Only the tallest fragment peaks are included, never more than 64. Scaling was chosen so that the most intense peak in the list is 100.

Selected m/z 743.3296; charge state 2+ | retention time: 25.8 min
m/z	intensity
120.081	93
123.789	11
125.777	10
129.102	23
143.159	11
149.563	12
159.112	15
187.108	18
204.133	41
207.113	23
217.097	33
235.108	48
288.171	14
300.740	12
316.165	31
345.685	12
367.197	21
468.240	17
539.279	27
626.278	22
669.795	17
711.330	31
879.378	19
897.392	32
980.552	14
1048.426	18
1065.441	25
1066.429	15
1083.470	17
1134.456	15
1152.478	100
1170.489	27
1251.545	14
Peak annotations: -
Possible sequences: unidentified
Neutral mass: 1484.645 Da

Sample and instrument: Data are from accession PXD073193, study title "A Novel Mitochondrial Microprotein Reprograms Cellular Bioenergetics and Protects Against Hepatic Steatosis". The sample was prepared from Homo sapiens. Immunoprecipitated proteins from gel bands, reduced, alkylated, in-gel trypsin digestion; nanoLC C18 73-min gradient; Orbitrap Exploris 480 with FAIMS (CV -45/-65), data-dependent acquisition. Recorded for this sample: extract: immunoprecipitate, in-gel tryptic digest. Proteins were proteolysed with trypsin. Instrument: Orbitrap Exploris 480, HCD.